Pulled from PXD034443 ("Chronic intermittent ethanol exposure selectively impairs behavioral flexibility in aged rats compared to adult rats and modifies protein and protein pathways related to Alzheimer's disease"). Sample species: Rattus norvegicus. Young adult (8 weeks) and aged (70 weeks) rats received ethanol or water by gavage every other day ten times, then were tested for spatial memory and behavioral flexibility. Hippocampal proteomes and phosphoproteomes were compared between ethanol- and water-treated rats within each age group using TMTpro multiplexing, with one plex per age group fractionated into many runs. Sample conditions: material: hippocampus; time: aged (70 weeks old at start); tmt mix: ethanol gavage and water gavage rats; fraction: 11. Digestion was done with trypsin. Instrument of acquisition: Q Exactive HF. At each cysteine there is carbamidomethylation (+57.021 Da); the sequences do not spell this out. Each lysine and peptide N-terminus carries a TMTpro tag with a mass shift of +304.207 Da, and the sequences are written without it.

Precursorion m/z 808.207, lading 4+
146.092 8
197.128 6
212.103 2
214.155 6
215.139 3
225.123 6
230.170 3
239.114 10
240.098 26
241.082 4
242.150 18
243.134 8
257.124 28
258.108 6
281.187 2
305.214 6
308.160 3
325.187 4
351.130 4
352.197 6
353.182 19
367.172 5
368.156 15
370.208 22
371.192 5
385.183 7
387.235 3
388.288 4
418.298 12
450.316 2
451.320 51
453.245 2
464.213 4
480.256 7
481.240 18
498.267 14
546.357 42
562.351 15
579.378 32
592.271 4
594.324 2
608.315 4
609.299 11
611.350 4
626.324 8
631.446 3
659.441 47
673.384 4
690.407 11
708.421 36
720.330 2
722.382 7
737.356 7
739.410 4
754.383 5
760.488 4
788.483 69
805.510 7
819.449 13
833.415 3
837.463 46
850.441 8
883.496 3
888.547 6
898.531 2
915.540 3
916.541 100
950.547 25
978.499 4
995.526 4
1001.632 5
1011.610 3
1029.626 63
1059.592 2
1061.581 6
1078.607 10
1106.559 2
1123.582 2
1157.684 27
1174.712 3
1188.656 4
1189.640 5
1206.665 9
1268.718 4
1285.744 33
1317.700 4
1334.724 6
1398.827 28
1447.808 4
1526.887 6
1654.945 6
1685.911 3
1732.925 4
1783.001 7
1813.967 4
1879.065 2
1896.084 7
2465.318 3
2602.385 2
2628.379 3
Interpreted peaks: 451.320: y_1 | 579.378: y_2 | 708.421: y_3 | 837.463: y_4 | 950.547: y_5 | 1078.607: y_6 | 1206.665: y_7 | 1334.724: y_8 | 1447.808: y_9 | 418.298: b_1 | 546.357: b_2 | 659.441: b_3 | 788.483: b_4 | 916.541: b_5 | 1029.626: b_6 | 1157.684: b_7 | 1285.744: b_8 | 1398.827: b_9 | 1526.887: b_10 | 1654.945: b_11 | 1783.001: b_12 | 1896.084: b_13 | 562.351: y_2-NH3 | 690.407: y_3-H2O | 819.449: y_4-H2O | 1061.581: y_6-NH3 | 1188.656: y_7-H2O | 1189.640: y_7-NH3 | 1317.700: y_8-NH3 | 1685.911: y_11-H2O | 1813.967: y_12-H2O | 898.531: b_5-H2O | 1011.610: b_6-H2O | 1268.718: b_8-NH3 | 1879.065: b_13-NH3 | 631.446: a_3 | 760.488: a_4 | 888.547: a_5 | 1001.632: a_6 | 214.155: int QL-CO | 215.139: int LE-CO | 225.123: int LE-H2O | 240.098: int EQ-H2O | 242.150: int QL | 243.134: int LE | 257.124: int QQ | 258.108: int EQ | 353.182: int QLE-H2O | 370.208: int QIQ | 371.192: int QLE | 385.183: int QQQ | 498.267: int QIQQ | 305.214: intact tag
Candidates, best first: {"LQLEQIQQLQQQLQQQLEEQK": "almost certain"}
Molecular formula: C128[13C]14H239N35[15N]4O45
Monoisotopic mass: 3228.7963 Da
Matched intensity: 80%
Bonds covered: 20 of 20
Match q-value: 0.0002
Protein match: Protein bassoon (Bsn, O88778)
Position in protein: 2444-2464
Organism: Rattus norvegicus